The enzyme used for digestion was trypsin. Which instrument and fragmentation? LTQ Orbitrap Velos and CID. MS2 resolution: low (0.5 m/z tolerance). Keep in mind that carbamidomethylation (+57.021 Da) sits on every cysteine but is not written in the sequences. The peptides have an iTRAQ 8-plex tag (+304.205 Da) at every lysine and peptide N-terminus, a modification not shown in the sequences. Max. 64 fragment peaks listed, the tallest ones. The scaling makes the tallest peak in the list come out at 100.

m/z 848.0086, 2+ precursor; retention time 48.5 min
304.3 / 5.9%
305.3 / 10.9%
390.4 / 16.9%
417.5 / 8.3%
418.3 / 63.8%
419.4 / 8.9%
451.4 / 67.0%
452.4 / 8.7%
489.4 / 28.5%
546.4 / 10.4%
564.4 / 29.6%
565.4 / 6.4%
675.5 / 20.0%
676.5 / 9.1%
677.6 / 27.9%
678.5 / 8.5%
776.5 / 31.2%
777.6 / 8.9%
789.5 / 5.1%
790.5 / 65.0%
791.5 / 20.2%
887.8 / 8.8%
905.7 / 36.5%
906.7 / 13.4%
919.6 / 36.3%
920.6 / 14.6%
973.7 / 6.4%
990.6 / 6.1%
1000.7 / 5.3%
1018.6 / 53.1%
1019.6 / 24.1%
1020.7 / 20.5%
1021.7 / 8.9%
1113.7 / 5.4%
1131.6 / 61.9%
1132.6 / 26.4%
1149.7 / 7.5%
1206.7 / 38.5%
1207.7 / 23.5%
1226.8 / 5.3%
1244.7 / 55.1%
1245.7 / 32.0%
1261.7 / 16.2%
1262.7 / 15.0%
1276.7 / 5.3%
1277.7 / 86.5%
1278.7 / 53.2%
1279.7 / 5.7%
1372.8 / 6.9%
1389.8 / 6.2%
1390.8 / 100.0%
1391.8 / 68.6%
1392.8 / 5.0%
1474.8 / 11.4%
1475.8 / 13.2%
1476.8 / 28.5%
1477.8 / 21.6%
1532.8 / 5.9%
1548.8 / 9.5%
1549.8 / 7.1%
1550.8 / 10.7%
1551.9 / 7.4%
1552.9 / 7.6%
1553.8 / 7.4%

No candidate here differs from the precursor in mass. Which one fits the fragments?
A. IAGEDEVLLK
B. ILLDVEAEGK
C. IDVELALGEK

Final answer: A, IAGEDEVLLK.

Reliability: 99%
Marked peaks: y1 at 451.4, y2 at 564.4, y3 at 677.6, y4 at 776.5, y5 at 905.7, y6 at 1020.7, y7 at 1149.7, y8 at 1206.7, y9 at 1277.7, b1 at 418.3, b2 at 489.4, b3 at 546.4, b4 at 675.5, b5 at 790.5, b6 at 919.6, b7 at 1018.6, b8 at 1131.6, b9 at 1244.7, b7-H2O at 1000.7, b8-H2O at 1113.7, b9-H2O at 1226.8, a1 at 390.4, a7 at 990.6, b1 M+1 at 419.4, y1 M+1 at 452.4, y2 M+1 at 565.4, b4 M+1 at 676.5, y3 M+1 at 678.5, y4 M+1 at 777.6, b5 M+1 at 791.5, y5 M+1 at 906.7, b6 M+1 at 920.6, b7 M+1 at 1019.6, y6 M+1 at 1021.7, b8 M+1 at 1132.6, y8 M+1 at 1207.7, b9 M+1 at 1245.7, y9 M+1 at 1278.7